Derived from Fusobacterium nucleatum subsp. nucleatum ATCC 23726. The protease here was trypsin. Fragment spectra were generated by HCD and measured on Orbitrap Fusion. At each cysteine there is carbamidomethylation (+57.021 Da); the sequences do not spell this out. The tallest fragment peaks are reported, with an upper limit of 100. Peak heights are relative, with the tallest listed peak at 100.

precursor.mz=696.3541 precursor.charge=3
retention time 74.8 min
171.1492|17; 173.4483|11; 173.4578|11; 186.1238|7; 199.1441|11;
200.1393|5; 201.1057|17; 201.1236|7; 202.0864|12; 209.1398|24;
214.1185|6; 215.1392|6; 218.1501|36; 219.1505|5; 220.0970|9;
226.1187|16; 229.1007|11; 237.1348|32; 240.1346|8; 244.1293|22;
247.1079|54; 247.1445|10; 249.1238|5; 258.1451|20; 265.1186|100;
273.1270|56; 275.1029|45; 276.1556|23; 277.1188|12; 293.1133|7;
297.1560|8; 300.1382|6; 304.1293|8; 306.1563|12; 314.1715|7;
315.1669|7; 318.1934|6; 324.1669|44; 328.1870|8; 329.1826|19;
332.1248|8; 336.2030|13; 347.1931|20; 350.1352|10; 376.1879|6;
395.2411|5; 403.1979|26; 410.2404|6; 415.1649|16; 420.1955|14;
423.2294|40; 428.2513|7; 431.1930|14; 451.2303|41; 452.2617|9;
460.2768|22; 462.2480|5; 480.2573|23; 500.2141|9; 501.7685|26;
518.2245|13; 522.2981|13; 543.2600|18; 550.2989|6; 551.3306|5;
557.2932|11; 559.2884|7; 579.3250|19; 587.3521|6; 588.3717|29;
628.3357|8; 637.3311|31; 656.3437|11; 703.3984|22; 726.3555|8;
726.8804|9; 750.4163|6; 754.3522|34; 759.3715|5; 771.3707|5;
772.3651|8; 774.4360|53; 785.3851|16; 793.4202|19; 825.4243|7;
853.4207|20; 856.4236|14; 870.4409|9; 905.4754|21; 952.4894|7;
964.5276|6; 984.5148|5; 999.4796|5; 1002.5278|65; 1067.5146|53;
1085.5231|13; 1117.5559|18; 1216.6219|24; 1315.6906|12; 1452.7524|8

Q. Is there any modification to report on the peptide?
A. Nope.

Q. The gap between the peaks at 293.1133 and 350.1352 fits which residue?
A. The spacing comes out at 57.0219. That corresponds to glycine (G), residue mass 57.0215.

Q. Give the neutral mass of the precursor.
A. 2086.040 Da [(m/z − 1.00728) × 3].

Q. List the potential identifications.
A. EYGVSVHVVDPMADKIEAK (0.99)

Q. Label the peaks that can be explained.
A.
a2: 265.1186
y9: 1002.5278
y7: 774.4360
b10-H2O: 1067.5146
b2-H2O: 275.1029
internal SVH: 324.1669
internal HVVD: 451.2303
y2: 218.1501
b7-H2O: 754.3522
internal VH: 237.1348
y5: 588.3717
y9^2: 501.7685
y11: 1216.6219
internal VH-CO: 209.1398
y4: 460.2768
y6: 703.3984
internal DK: 244.1293
y8: 905.4754
y3: 347.1931
b8-H2O: 853.4207
y3-H2O: 329.1826
internal PMADK: 543.2600
y10: 1117.5559
internal VV-CO: 171.1492
internal PM-CO: 201.1057
internal DPMA: 415.1649
b4-H2O: 431.1930
internal VHV: 336.2030
b5-H2O: 518.2245
b10: 1085.5231
internal SVH-H2O: 306.1563
y12: 1315.6906
internal PM: 229.1007
internal PMADKI: 656.3437
internal VV: 199.1441
b3: 350.1352
y13^2: 726.8804
b7: 772.3651
b3-H2O: 332.1248
y13: 1452.7524
y2-NH3: 201.1236
b2: 293.1133
b9-H2O: 952.4894
internal ADKI: 428.2513
internal ADK: 315.1669
internal VVD: 314.1715
internal PMA: 300.1382
y2-H2O: 200.1393
y9-H2O: 984.5148

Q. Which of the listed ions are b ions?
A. b2, b3, b7 and b10.

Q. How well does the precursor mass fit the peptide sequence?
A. The calculated value is m/z 696.3541, and the resulting error is 0.0 ppm.

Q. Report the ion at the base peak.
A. m/z 265.1186 is labelled a2, which refers to the first 2 residues (EY), charge 1+, minus CO.